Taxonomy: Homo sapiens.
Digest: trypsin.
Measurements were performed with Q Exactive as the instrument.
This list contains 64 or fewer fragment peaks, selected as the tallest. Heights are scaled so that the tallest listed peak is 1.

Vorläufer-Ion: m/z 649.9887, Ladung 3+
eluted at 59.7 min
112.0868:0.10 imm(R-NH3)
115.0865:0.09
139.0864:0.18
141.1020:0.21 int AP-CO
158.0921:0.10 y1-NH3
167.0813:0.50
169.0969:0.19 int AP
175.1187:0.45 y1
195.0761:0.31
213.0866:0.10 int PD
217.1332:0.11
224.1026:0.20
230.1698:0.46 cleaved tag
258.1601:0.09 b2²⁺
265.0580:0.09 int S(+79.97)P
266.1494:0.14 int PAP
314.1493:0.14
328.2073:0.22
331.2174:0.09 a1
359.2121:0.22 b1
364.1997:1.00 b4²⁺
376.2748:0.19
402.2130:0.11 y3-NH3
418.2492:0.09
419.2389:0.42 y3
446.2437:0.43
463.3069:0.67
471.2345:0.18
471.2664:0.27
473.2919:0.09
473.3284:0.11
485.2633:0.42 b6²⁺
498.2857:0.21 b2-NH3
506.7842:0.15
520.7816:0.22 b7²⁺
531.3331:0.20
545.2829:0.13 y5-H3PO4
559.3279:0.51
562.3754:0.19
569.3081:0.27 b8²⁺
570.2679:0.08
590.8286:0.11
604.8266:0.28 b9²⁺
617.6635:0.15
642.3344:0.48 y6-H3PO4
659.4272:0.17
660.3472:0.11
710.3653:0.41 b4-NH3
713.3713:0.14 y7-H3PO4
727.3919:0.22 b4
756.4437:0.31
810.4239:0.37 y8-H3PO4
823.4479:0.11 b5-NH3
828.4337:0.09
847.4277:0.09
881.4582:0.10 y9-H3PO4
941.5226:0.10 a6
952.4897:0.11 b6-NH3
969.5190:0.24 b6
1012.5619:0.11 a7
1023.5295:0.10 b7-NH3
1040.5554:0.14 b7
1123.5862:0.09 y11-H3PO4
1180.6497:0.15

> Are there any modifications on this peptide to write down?
Yes; a TMT 6/10/11-plex tag on the N-terminus and phosphorylation on S12.

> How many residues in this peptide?
Length: 15 residues.

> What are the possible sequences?
(+229.16)-ERPDLEAPAPGS(+79.97)PFR
Est. probability: 99%

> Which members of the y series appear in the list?
y1 and y3.

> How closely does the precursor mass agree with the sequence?
theoretical_mz=649.9891; error=-0.6 ppm.

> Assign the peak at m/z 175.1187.
The peak at m/z 175.1187 is y1: the last residue (R), charge 1+.